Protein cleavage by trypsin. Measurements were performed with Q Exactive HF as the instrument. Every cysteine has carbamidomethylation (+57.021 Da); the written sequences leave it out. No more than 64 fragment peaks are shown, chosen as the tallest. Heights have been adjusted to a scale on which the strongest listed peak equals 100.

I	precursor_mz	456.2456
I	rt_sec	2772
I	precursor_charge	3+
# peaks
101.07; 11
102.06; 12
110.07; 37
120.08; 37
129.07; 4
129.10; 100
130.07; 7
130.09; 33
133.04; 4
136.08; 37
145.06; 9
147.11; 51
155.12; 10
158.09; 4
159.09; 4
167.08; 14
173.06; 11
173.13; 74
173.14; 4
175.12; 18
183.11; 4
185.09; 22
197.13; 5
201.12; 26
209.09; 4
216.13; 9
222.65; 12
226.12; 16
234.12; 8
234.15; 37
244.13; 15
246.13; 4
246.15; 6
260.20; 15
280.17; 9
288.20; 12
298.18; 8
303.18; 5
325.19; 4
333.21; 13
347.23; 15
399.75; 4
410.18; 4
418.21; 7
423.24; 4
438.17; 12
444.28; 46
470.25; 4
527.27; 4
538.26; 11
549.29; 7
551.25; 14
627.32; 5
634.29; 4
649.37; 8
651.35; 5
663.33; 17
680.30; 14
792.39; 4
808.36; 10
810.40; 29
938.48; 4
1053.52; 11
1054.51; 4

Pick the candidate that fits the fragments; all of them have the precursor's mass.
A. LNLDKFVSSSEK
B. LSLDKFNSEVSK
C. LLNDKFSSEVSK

B fits best. Tally of matched b and y ions: 2 for A, 10 for B and 5 for C.

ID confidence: 99%
Matched peaks:
147.11 y1
234.15 y2
333.21 y3
549.29 y5
663.33 y6
810.40 y7
1053.52 y9
527.27 y9^2
627.32 y11^2
201.12 b2
129.10 y1-H2O
130.09 y1-NH3
216.13 y2-H2O
792.39 y7-H2O
183.11 b2-H2O
173.13 a2
102.06 immonium E
120.08 immonium F